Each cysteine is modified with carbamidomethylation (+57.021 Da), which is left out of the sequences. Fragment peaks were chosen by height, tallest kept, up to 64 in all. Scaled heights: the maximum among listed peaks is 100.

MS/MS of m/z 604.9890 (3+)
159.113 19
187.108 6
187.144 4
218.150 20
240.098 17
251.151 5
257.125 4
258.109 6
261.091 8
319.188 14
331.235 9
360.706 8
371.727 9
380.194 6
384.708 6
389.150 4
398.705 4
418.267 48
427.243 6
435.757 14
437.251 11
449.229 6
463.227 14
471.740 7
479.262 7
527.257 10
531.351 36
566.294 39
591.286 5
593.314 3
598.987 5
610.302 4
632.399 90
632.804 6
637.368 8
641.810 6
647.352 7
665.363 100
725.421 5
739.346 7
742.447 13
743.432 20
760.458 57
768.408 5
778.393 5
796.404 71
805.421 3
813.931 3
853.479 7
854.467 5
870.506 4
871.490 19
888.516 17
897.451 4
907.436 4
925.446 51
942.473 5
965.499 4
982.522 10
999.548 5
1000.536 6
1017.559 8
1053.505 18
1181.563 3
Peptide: SVLHEVMEQQTISIAK (confidence 99%)
Modified residues: none; Elemental formula: C78H133N21O26S; Calculated mass: 1811.9451 Da; Intensity explained: 90%; Bonds covered: 12 of 15; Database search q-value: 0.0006; Protein match: DNA replication licensing factor MCM4 (MCM4, P30665); Observed mass: 1811.945 Da; Stretches of unproven order: S1-V2, L3-H4, A15-K16
Ions assigned: {"a2": 159.113, "b2": 187.108, "y2": 218.150, "int EQ-H2O": 240.098, "int LH": 251.151, "int QQ": 257.125, "int EQ": 258.109, "int ME": 261.091, "y3": 331.235, "y7-H2O++": 371.727, "int LHE": 380.194, "int MEQ": 389.150, "b7++": 398.705, "y4": 418.267, "y8-H2O++": 435.757, "b4": 437.251, "b8++": 463.227, "int VLHE": 479.262, "b9++": 527.257, "y5": 531.351, "b5": 566.294, "b10++": 591.286, "p-H2O+++": 598.987, "y6": 632.399, "b11-H2O++": 632.804, "a6": 637.368, "b11++": 641.810, "b6-H2O": 647.352, "b6": 665.363, "y7-H2O": 742.447, "y7-NH3": 743.432, "y7": 760.458, "a7": 768.408, "b7-H2O": 778.393, "b7": 796.404, "y14-NH3++": 805.421, "y14++": 813.931, "y15-H2O++": 854.467, "y8-H2O": 870.506, "y8-NH3": 871.490, "y8": 888.516, "a8": 897.451, "b8-H2O": 907.436, "b8": 925.446, "y9-H2O": 999.548, "y9-NH3": 1000.536, "y9": 1017.559, "b9": 1053.505, "b10": 1181.563}

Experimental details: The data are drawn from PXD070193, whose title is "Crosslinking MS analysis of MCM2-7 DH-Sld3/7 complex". Species sampled: Saccharomyces cerevisiae. Recorded for this sample: run type: fraction series; material: purified MCM2-7 double hexamer-Sld3/Sld7 protein complex; treatment: BS3 crosslinking; dose: 5 mM BS3; extract: tryptic peptides, size exclusion enriched crosslinked peptides; fraction: SEC fraction 8. The protease used was trypsin. Spectra were acquired on Orbitrap Fusion Lumos.